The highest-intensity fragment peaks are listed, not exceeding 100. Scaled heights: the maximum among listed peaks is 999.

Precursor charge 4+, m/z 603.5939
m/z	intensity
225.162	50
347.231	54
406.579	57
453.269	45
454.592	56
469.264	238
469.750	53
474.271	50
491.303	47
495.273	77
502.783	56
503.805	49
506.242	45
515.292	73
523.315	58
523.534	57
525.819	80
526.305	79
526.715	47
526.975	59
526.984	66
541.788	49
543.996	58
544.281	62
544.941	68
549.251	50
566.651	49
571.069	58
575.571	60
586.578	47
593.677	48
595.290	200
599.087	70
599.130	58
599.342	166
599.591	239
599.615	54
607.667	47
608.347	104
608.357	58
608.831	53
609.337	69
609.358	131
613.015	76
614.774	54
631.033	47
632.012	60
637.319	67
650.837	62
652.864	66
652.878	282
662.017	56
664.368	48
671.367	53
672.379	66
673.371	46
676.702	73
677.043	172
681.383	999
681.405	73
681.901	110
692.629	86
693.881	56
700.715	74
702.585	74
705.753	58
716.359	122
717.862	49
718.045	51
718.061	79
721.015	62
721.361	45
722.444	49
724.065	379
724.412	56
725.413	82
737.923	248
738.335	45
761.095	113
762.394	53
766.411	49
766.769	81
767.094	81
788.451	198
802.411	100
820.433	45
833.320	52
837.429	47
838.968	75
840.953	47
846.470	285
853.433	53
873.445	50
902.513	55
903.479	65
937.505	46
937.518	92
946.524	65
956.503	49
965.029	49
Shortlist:
#1 LKAAHSIDTLGSASARKEIAMIK	fairly high
Modified residues: none; Error: +4.1 ppm; Intensity explained: 40%; Bond coverage: 10 of 22; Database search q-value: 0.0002; Protein match: Acyl-CoA dehydrogenase family member 11 (Acad11, Q80XL6); Position in protein: 688-710; Measured neutral mass: 2410.346 Da; Residues whose order the peaks leave open: H5-S6, I7-D8, A13-M21, I22-K23
Assignments:
y11++: 609.358
y11+++: 406.579
y12++: 652.878
y13++: 681.383
y13+++: 454.592
y14++: 737.923
y15++: 788.451
y17++: 902.513
y19+++: 676.702
y21+++: 724.065
y22+++: 766.769
b6+: 608.347
b9+: 937.505
b9++: 469.264
b21+++: 718.061
y13-H2O++: 672.379
b2-NH3+: 225.162
p-H2O++++: 599.087
p-NH3++++: 599.342
p-NH3++++ isotope: 599.591

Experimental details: The sample was taken from Mus musculus. No enzymatic digestion preceded the measurement of these peptides. Data acquired on timsTOF HT.